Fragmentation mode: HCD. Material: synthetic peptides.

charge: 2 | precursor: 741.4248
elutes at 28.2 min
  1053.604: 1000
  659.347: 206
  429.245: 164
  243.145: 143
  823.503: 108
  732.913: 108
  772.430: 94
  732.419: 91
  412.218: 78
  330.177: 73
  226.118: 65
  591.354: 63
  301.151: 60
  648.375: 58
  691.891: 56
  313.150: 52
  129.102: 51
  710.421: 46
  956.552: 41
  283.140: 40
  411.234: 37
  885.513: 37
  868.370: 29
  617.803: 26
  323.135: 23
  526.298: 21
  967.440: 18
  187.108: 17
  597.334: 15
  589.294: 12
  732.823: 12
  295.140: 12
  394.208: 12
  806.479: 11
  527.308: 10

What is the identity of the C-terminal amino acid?
It is arginine (R).

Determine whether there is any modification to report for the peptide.
Nope.

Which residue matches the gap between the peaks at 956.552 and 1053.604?
Between the peaks lies a gap of 97.052, matching proline (P), for which the residue mass is 97.053.

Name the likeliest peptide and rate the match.
VSNKPALLPVSGGSR
Probability correct: 99%
Could also be: none in contention

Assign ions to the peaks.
{"1053.604": "y11", "659.347": "y7", "429.245": "b4", "243.145": "int(NK)", "823.503": "b8", "732.913": "parent-17^2+", "772.430": "y8", "732.419": "parent-18^2+", "412.218": "b4-17", "330.177": "y7^2+", "591.354": "y12^2+", "301.151": "b3", "648.375": "y13^2+", "691.891": "y14^2+", "710.421": "b7", "956.552": "y10", "283.140": "b3-18", "411.234": "b4-18", "885.513": "y9", "526.298": "b5", "187.108": "b2", "597.334": "b6", "806.479": "b8-17", "527.308": "y11^2+"}

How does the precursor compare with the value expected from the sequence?
The theoretical m/z is 741.4254, which gives an error of -0.8 ppm.